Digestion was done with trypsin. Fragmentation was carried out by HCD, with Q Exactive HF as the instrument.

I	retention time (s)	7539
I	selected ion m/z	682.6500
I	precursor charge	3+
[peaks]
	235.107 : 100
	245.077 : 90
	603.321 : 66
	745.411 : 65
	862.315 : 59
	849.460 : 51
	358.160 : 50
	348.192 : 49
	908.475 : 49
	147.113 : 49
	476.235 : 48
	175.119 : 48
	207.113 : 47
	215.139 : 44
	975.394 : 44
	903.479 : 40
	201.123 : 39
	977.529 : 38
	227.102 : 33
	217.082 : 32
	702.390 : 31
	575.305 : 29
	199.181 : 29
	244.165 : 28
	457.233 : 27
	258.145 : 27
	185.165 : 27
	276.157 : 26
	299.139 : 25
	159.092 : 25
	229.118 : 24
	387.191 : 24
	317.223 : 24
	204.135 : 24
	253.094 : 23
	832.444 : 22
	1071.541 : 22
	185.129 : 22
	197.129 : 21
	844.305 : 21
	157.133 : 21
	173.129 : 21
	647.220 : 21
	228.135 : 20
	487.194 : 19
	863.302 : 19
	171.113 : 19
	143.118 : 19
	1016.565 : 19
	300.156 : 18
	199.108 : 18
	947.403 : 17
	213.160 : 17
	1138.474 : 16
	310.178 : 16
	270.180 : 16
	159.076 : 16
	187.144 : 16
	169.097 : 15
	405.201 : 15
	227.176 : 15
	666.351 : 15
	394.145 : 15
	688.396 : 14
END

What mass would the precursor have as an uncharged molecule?
Mass (neutral) 2044.928 Da, computed as (m/z − 1.00728) × 3.

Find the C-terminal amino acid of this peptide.
Residue: lysine (K).

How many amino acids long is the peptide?
Residues: 18.

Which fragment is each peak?
147.113 [y1 +K]; 276.157 [y2 +E]; 405.201 [y3 +E]; 476.235 [y4 +A]; 575.305 [y5 +V]; 688.396 [y6 +L]; 745.411 [y7 +G]; 908.475 [y8 +Y]; 1071.541 [y9 +Y]; 253.094 [b2 +HD]; 487.194 [b4 +SF]; 647.220 [b5 +C(cam)]; 862.315 [b8 +ASG]; 975.394 [b9 +L]; 1138.474 [b10 +Y]; 258.145 [y2-18]; 387.191 [y3-18]; 394.145 [b7-18(2+)]; 844.305 [b8-18]; 947.403 [a9]; 270.180 [GLV internal]; 300.156 [VAE internal]

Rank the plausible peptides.
HDSFC(cam)ASGLYYGLVAEEK - 99%
Probably mixed in: DEIVVEGNDVQFVSQAAAR (3+), giving 175.119 [y1]; 245.077 [b2]; 358.160 [b3]; 457.233 [b4]; 603.321 [y6]; 702.390 [y7]; 849.460 [y8]